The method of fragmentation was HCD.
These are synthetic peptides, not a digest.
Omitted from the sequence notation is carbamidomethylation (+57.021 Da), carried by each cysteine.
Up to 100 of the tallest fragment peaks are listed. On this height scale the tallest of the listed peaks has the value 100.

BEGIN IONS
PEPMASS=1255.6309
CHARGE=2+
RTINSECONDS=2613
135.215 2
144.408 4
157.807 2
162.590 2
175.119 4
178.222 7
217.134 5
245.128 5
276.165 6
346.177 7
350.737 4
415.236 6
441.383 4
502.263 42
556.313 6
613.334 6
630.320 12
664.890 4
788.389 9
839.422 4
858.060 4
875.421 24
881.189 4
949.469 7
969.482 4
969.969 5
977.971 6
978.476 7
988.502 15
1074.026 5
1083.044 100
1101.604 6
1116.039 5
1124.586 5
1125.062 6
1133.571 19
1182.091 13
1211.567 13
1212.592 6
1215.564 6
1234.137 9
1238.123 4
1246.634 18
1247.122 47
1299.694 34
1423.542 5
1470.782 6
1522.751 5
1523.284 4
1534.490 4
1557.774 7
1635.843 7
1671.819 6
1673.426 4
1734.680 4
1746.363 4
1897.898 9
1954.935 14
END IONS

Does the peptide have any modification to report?
No, none to report.

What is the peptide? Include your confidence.
FPTPLGPENSGNPTLLSSAQPETR
Posterior probability: 99%

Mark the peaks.
175.12 y1 | 217.13 a2 | 245.13 b2 | 276.17 y2 | 346.18 b3 | 502.26 y4 | 556.31 b5 | 613.33 b6 | 630.32 y5 | 788.39 y7 | 839.42 b8 | 875.42 y8 | 949.47 y18²⁺ | 977.97 y19²⁺ | 978.48 y19²⁺ 13C | 988.50 y9 | 1074.03 y21-H2O²⁺ | 1083.04 y21²⁺ | 1101.60 y10 | 1125.06 y22-NH3²⁺ | 1133.57 y22²⁺ | 1182.09 y23²⁺ | 1211.57 b12 | 1246.63 prec-H2O²⁺ | 1247.12 prec-NH3²⁺ | 1299.69 y12 | 1522.75 b15 | 1557.77 y15 | 1635.84 b16 | 1671.82 y16 | 1897.90 y18 | 1954.94 y19

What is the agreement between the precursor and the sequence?
The m/z calculates to 1255.6297, so the error is +0.9 ppm.

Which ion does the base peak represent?
The signal at m/z 1083.044 is annotated y21²⁺: the last 21 residues (PLGPENSGNPTLLSSAQPETR), charge 2+.